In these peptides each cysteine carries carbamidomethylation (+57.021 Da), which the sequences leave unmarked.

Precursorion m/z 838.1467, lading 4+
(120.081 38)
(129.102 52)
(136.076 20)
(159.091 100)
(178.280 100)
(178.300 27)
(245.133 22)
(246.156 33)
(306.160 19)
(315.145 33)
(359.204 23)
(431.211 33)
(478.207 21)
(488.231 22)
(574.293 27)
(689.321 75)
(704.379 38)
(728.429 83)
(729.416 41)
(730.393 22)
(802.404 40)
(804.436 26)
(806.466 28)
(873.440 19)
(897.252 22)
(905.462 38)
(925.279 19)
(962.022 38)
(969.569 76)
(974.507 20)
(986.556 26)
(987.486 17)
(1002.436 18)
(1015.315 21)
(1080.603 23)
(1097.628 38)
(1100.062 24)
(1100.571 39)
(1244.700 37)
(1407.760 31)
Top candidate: VGPETEHVYDDDFFQKLDGVANALDNVDAR
ID confidence: low, 60%
Observed mass: 3348.558 Da
Fragment annotation:
* 689.321 = y_6
* 129.102 = a_2
* 802.404 = y_7
* 120.081 = immonium F
* 246.156 = y_2
* 574.293 = y_5
* 136.076 = immonium Y
* 873.440 = y_8
* 987.486 = y_9
Apparently also in the isolation window: WQYLLMAAEPYETIAFKVPSR/3 at m/z 838.43, with b_2 315.145, y_3 359.204, b_3 478.207, b_5 704.379, y_12 1407.760

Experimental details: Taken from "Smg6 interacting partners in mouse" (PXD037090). Sample organism: Mus musculus. The study asks how the NMD endonuclease SMG6 acts in male germ cells and whether it links to the chromatoid body and the piRNA pathway. Testis lysates from adult mice were immunoprecipitated with anti-SMG6, anti-SMG7 or rabbit IgG control, and the bound proteins were identified by mass spectrometry. Digestion of the proteins employed trypsin. The measurements used LTQ Orbitrap Elite as the mass spectrometer and HCD for fragmentation.